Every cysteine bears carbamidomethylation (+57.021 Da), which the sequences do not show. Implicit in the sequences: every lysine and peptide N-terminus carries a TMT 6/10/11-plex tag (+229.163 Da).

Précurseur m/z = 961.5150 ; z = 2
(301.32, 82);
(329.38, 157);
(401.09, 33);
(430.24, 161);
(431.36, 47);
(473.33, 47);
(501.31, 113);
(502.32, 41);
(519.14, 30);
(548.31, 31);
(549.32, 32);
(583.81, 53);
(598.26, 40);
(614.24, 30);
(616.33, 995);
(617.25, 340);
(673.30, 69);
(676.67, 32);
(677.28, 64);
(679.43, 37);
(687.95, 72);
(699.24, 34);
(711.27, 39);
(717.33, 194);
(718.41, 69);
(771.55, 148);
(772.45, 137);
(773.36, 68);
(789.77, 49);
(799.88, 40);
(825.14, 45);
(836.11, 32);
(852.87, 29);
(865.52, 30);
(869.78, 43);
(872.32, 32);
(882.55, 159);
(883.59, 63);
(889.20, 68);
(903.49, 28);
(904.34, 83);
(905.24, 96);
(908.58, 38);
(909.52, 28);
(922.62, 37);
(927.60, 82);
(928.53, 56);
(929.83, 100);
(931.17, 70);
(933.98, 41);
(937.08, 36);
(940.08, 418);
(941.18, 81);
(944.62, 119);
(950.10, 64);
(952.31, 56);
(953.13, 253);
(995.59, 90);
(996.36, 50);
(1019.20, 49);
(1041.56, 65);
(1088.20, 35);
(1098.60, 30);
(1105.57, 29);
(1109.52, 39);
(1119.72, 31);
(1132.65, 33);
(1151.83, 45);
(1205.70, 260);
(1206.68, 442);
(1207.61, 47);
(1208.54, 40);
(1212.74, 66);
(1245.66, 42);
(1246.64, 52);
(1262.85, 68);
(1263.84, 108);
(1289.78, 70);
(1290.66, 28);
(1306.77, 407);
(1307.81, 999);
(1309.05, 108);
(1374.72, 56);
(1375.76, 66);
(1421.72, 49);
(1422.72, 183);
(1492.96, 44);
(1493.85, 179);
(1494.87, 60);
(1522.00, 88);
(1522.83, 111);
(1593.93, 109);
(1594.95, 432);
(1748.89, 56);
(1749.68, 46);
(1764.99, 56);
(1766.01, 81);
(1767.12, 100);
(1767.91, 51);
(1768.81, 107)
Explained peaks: 401.09 -> y3, 548.31 -> y4, 711.27 -> y5, 882.55 -> y7, 995.59 -> y8, 1205.70 -> y10, 1306.77 -> y11, 1421.72 -> y12, 1593.93 -> y14, 329.38 -> b1, 430.24 -> b2, 501.31 -> b3, 616.33 -> b4, 717.33 -> b5, 927.60 -> b7, 1374.72 -> b11, 1522.00 -> b12, 865.52 -> y7-NH3, 1289.78 -> y11-NH3, 598.26 -> b4-H2O, 301.32 -> a1, 473.33 -> a3, 1493.85 -> a12, 431.36 -> b2 isotope, 502.32 -> b3 isotope, 617.25 -> b4 isotope, 718.41 -> b5 isotope, 883.59 -> y7 isotope, 928.53 -> b7 isotope, 1290.66 -> y11-NH3 isotope
Shortlist:
* VTADTPILGNYFPER - 99%
Mods: only the fixed ones | Monoisotopic mass: 1921.0148 Da | Intensity explained: 39% | Backbone bonds with an ion: 10 of 14 | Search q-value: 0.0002 | Protein: Cell surface glycoprotein (PAPYR_836, A0ABQ8UUL5) | Location: 78-92 | Taxon: Paratrimastix pyriformis | Measured neutral mass: 1921.015 Da | Order not shown by the fragments: P6-I7, G9-N10, P13-R15

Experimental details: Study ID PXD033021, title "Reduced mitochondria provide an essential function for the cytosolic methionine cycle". The sample originates from Paratrimastix pyriformis. Sample details: material: cells; tmt channels: differential centrifugation subcellular fractions (LOPIT). Proteolytic enzyme: trypsin. MS2 spectra: CID, acquired on Orbitrap Fusion. Low-resolution MS/MS; allow 0.5 m/z on fragment masses.